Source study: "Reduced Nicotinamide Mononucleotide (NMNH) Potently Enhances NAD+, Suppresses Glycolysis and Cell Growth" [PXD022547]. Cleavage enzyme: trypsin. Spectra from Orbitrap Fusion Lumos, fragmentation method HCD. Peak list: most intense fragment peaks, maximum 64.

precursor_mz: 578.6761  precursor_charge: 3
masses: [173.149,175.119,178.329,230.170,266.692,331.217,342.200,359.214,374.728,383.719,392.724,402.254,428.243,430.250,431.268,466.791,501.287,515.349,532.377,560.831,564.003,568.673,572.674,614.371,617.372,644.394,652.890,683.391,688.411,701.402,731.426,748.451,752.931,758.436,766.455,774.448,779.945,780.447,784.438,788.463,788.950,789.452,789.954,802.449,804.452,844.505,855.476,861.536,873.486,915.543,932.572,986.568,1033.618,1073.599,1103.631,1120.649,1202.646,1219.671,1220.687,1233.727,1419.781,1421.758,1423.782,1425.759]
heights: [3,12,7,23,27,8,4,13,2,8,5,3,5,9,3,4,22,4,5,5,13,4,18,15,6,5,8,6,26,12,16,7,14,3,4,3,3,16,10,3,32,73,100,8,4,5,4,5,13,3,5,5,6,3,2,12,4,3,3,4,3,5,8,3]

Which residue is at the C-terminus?
R, that is, arginine.

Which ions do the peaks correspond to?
{"175.119": "y1 +R", "532.377": "y2 +K[TMT6plex]", "266.692": "y2++", "331.217": "y3++ +E", "748.451": "y4 +S", "374.728": "y4++", "861.536": "y5 +L", "431.268": "y5++", "932.572": "y6 +A", "466.791": "y6++", "1033.618": "y7 +T", "1120.649": "y8 +S", "560.831": "y8++", "1233.727": "y9 +L", "617.372": "y9++", "652.890": "y10++ +A", "688.411": "y11++ +A", "359.214": "b1 +[TMT6plex]-E", "430.250": "b2 +A", "501.287": "b3 +A", "614.371": "b4 +L", "701.402": "b5 +S", "802.449": "b6 +T", "873.486": "b7 +A", "986.568": "b8 +L", "1073.599": "b9 +S", "1202.646": "b10 +E", "515.349": "y2-NH3", "644.394": "y3-NH3", "731.426": "y4-NH3", "844.505": "y5-NH3", "915.543": "y6-NH3", "1103.631": "y8-NH3", "683.391": "b5-H2O", "784.438": "b6-H2O", "855.476": "b7-H2O", "402.254": "a2", "572.674": "precursor-H2O+++", "230.170": "whole tag"}

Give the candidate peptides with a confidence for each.
1. [TMT6plex]-EAALSTALSEK[TMT6plex]R, 99%

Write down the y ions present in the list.
y1, y2, y3, y4, y5, y6, y7, y8, y9, y10 and y11.

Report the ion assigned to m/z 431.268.
The ion observed at m/z 431.268 is y5++. It represents the last 5 residues (LSEKR), charge 2+.